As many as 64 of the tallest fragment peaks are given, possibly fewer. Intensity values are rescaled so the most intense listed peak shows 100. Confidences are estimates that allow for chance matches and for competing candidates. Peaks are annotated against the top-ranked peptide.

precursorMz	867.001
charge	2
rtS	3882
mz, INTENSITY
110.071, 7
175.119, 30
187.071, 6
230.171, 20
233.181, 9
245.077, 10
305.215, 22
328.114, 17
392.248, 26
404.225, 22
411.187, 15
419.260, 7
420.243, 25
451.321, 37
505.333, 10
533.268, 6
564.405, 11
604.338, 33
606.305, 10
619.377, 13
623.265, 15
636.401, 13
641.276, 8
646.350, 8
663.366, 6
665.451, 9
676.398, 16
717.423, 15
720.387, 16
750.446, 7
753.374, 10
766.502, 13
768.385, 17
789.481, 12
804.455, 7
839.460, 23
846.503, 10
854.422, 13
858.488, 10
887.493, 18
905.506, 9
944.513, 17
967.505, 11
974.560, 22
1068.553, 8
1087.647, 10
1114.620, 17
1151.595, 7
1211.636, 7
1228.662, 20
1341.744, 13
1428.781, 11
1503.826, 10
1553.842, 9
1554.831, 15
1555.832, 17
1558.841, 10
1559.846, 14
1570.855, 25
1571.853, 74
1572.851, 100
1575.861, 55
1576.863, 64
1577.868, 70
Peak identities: y1+ (175.119), y3+ (404.225), y4+ (533.268), y5+ (646.350), y7+ (887.493), y8+ (944.513), y10+ (1114.620), y11+ (1228.662), y12+ (1341.744), b1+ (392.248), b2+ (505.333), b3+ (619.377), b4+ (676.398), b5+ (789.481), b6+ (846.503), b7+ (974.560), b8+ (1087.647), y11-NH3+ (1211.636), precursor-NH3++ (858.488), intact tag (305.215)
Sequence: [TMTpro]-SINGLGQILETQR 99%
Mods: a TMTpro tag on the N-terminus | Elemental formula: C68[13C]7H130N20[15N]2O24 | Matched intensity: 26% | Bonds covered: 11 of 12 | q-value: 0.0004 | Measured neutral mass: 1731.987 Da | Order not fixed by the main ion series: T11-Q12

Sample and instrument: The sample derives from Homo sapiens. Peptides were generated by digestion with trypsin. The peptide ions were fragmented by HCD.